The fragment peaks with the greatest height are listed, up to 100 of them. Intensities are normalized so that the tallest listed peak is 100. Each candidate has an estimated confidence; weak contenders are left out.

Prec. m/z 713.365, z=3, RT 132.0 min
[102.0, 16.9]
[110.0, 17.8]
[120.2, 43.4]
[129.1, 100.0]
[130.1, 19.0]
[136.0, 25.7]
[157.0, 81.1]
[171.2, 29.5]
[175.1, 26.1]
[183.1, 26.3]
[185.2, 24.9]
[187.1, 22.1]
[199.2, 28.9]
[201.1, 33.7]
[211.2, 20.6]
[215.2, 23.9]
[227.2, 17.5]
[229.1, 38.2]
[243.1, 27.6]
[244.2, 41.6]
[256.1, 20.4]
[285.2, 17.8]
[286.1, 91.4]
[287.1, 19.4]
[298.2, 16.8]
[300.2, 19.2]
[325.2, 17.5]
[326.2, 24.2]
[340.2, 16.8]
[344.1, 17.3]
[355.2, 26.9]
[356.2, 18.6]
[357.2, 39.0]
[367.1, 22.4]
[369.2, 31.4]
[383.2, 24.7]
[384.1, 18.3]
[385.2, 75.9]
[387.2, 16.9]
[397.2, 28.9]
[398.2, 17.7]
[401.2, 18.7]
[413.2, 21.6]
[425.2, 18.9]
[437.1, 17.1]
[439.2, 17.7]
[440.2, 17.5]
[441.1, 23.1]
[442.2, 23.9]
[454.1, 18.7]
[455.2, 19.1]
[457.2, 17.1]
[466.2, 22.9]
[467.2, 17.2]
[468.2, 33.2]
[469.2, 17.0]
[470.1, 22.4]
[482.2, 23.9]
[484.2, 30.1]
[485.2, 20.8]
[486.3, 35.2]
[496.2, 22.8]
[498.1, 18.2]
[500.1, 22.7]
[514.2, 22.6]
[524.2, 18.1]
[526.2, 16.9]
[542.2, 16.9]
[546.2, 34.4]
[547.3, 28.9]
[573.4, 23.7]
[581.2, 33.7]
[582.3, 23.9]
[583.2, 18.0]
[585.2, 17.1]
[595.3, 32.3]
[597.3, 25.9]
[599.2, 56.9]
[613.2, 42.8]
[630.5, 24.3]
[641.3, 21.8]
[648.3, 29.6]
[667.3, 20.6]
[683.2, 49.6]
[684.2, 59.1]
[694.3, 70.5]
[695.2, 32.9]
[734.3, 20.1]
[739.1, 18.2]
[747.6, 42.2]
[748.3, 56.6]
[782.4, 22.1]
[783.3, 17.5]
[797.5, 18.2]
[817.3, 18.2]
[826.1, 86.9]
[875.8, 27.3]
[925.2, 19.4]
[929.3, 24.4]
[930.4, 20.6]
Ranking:
- LDSEGAEMLTIPGNPPN[Deamidated]LLR: likely, 65%
- LDSEGAEMLTIPGN[Deamidated]PPNLLR: long shot, 10%
The peaks do not settle the modification site.
Annotated peaks (first sequence): y1-H2O (157.0) | y1 (175.1) | a2 (201.1) | b2 (229.1) | y3 (401.2) | b5-H2O (484.2) | y10++ (546.2) | b6 (573.4) | b11++ (581.2) | y5-H2O (595.3) | y5 (613.2) | b7-H2O (684.2)

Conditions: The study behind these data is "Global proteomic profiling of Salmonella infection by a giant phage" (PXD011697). Derived from Salmonella phage SPN3US. Sample conditions: material: cells; medium: M9CA medium with glucose. Proteolysis: trypsin. For these measurements the instrument was Orbitrap Fusion Lumos. MS2 resolution: low (0.5 m/z tolerance).